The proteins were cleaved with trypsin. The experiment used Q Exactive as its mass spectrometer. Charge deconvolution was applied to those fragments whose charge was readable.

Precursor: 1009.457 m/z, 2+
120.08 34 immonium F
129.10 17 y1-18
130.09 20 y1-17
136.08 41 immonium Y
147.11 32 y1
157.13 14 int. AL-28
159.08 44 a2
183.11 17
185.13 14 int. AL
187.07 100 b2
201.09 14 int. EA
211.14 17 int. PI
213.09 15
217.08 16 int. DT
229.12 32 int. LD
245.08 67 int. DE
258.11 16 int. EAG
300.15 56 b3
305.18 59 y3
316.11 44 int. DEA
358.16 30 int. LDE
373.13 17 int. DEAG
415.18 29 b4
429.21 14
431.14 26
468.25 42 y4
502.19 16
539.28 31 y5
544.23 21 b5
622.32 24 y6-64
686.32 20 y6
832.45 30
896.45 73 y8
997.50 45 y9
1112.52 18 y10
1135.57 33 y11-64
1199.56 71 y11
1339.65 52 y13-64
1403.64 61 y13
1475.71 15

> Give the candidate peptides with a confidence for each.
DALDEAGFSDTPIM[Oxidation]AYSAK
Assignment confidence: 0.99

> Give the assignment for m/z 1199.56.
The signal at m/z 1199.56 corresponds to y11, namely the last 11 residues (SDTPIMAYSAK), charge 1+.

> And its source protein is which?
Delta-aminolevulinic acid dehydratase (hemB, P43087), residues 180 to 198.

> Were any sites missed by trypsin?
No site was missed.

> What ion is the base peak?
m/z: 187.07 | Ion: b2 | Description: the first 2 residues (DA), charge 1+